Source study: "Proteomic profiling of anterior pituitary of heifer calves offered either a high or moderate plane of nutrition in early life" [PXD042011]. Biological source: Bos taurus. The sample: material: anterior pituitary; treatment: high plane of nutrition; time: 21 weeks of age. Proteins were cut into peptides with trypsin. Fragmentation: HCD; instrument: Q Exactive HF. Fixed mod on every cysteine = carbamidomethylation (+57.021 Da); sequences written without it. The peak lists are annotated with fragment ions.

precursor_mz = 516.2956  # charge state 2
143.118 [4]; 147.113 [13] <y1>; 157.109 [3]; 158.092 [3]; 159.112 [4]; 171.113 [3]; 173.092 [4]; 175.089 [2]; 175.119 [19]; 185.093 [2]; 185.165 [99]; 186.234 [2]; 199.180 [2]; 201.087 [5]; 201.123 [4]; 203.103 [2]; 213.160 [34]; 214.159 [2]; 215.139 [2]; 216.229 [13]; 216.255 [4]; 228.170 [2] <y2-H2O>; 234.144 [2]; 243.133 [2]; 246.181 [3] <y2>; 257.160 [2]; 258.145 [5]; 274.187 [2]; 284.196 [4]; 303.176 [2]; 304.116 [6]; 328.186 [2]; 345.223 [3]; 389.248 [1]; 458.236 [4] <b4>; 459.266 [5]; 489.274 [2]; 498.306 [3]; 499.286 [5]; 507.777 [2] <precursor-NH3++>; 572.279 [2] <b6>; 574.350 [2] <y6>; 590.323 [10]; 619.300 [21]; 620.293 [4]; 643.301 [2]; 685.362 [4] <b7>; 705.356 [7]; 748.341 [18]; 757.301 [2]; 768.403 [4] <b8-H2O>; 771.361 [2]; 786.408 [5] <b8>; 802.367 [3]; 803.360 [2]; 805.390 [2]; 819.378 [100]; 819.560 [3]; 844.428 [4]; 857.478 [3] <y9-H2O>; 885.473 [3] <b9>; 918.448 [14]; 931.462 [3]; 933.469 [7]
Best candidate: RSVDGGLTVK
Confidence: high
PTMs: none
Bond coverage: 5 of 9
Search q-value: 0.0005
Protein: Afadin (AFDN, A0A3Q1M9W3)
Neutral mass: 1030.577 Da
Order not shown by the fragments: R1-D4